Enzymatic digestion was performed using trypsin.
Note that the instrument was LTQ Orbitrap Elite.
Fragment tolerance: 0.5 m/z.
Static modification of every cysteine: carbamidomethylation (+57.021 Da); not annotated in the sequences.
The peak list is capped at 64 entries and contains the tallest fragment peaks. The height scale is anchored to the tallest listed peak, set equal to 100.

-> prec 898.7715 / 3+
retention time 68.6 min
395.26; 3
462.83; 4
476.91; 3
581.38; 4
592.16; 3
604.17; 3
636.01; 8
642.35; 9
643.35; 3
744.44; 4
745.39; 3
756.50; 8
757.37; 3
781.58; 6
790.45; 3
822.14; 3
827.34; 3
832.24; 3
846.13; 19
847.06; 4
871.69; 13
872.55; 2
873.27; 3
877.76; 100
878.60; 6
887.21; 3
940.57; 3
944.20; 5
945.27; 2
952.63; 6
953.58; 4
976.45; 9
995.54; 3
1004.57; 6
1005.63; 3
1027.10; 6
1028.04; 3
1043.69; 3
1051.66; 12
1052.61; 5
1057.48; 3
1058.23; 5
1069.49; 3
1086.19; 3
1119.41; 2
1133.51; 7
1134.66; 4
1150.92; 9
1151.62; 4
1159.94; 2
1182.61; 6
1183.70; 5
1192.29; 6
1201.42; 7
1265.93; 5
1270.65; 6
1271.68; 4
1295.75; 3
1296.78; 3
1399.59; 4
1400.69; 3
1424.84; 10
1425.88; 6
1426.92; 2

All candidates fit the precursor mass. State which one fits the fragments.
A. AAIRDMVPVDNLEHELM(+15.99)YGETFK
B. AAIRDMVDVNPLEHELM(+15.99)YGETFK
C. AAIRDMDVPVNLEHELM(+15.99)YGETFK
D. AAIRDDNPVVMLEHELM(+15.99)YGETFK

Choice D, AAIRDDNPVVMLEHELM(+15.99)YGETFK.

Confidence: confident, 99%
Annotation:
846.13 b15++
871.69 y14++
1051.66 b10
1424.84 b13
1150.92 b20++
976.45 b17++
642.35 b6
756.50 b7
636.01 y10++
952.63 b9
781.58 b14++
1004.57 y8
1270.65 y10
1182.61 b11
1027.10 y17++
1425.88 b13 isotope
1183.70 b11 isotope
1052.61 b10 isotope
953.58 b9 isotope
1271.68 y10 isotope
744.44 y6
581.38 y5
1086.19 b19++
757.37 b7 isotope
643.35 b6 isotope
1005.63 y8 isotope
1295.75 b12